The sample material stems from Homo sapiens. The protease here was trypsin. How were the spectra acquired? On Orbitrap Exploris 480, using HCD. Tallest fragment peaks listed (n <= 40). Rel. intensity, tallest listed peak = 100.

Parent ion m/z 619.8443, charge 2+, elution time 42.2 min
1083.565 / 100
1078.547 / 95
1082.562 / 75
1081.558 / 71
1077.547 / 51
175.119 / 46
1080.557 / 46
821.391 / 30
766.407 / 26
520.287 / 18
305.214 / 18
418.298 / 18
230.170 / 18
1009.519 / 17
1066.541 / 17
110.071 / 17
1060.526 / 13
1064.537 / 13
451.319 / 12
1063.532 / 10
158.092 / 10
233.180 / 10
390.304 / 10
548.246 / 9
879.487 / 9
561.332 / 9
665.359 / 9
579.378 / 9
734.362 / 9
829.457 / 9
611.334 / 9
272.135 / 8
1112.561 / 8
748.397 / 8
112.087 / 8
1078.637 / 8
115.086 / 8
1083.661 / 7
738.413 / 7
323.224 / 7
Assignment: [TMTpro]-ISC[Carbamidomethyl]TIANR
Posterior probability: 0.99
Chemical formula: C45[13C]7H92N14[15N]2O16S
Calculated mass: 1237.6773 Da
Precursor mass error: -2.7 ppm
Bonds covered: 6 of 7
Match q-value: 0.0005
From protein: Fibronectin (FN1, P02751)
Ion assignments:
1083.565 / 100 [unassigned]
1078.547 / 95 [unassigned]
1082.562 / 75 [unassigned]
1081.558 / 71 [unassigned]
1077.547 / 51 [unassigned]
175.119 / 46 [y1]
1080.557 / 46 [unassigned]
821.391 / 30 [y7]
766.407 / 26 [b4]
520.287 / 18 [unassigned]
305.214 / 18 [intact tag]
418.298 / 18 [b1]
230.170 / 18 [unassigned]
1009.519 / 17 [unassigned]
1066.541 / 17 [unassigned]
110.071 / 17 [unassigned]
1060.526 / 13 [unassigned]
1064.537 / 13 [unassigned]
451.319 / 12 [unassigned]
1063.532 / 10 [unassigned]
158.092 / 10 [y1-NH3]
233.180 / 10 [unassigned]
390.304 / 10 [a1]
548.246 / 9 [unassigned]
879.487 / 9 [b5]
561.332 / 9 [unassigned]
665.359 / 9 [b3]
579.378 / 9 [unassigned]
734.362 / 9 [y6]
829.457 / 9 [unassigned]
611.334 / 9 [precursor-NH3++]
272.135 / 8 [y2-NH3]
1112.561 / 8 [unassigned]
748.397 / 8 [b4-H2O]
112.087 / 8 [R-NH3 immonium]
1078.637 / 8 [unassigned]
115.086 / 8 [unassigned]
1083.661 / 7 [unassigned]
738.413 / 7 [a4]
323.224 / 7 [unassigned]